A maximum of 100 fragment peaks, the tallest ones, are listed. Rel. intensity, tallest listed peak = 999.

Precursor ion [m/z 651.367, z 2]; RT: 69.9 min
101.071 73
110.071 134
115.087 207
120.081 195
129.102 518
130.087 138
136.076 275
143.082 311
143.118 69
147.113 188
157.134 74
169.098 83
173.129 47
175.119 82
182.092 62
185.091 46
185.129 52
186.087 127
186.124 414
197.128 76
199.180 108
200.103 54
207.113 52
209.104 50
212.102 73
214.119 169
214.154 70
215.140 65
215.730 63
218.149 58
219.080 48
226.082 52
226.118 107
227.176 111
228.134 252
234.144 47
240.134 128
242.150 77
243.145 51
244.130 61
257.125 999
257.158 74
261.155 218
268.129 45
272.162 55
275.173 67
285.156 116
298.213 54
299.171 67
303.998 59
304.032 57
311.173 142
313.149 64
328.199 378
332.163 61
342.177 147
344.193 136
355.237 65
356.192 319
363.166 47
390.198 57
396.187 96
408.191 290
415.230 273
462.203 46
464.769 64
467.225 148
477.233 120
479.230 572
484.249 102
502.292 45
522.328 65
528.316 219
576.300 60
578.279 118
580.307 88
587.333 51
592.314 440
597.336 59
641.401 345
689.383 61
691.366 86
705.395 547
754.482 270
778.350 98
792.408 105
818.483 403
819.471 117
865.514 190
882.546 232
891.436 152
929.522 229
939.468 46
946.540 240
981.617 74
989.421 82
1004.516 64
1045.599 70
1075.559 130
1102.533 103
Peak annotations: 101.071 = imm Q, 115.087 = a2, 129.102 = y1-H2O, 130.087 = y1-NH3, 143.082 = b2, 147.113 = y1, 243.145 = y2-H2O, 244.130 = y2-NH3, 257.125 = b3, 261.155 = y2, 285.156 = int. ANV, 298.213 = int. IIA, 328.199 = a4, 332.163 = int. IAM[Oxidation], 342.177 = int. NVQ, 344.193 = y3-CH4SO, 355.237 = int. QII, 356.192 = b4, 408.191 = y3, 415.230 = y4-CH4SO, 462.203 = y4-NH3, 467.225 = b5-NH3, 479.230 = y4, 484.249 = b5, 528.316 = y5-CH4SO, 580.307 = b6-NH3, 592.314 = y5, 597.336 = b6, 641.401 = y6-CH4SO, 705.395 = y6, 754.482 = y7-CH4SO, 818.483 = y7, 882.546 = y8-CH4SO, 929.522 = y8-NH3, 946.540 = y8, 1045.599 = y9
Possible identities:
* AANVQIIIAM[Oxidation]NK | 0.99
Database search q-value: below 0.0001
Protein: Translation initiation factor IF-2 (infB, A0AAI8MKP0)
Position in protein: 480-491
Organism: Helicobacter cinaedi
Neutral mass: 1300.719 Da
Probable co-eluting peptide: VQAIIC[Carbamidomethyl]TDINR, charge 2, m/z 651.85; its peaks: 175.119 = y1, 228.134 = b2, 299.171 = b3, 778.350 = y6, 891.436 = y7, 1004.516 = y8, 1075.559 = y9

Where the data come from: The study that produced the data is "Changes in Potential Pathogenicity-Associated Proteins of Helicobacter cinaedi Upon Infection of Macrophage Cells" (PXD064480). This sample is of Helicobacter cinaedi CCUG 18818 = ATCC BAA-847 origin. The sample: strain: ATCC BAA-847. Proteins were subjected to digestion with trypsin. The instrument in this experiment was Q Exactive HF.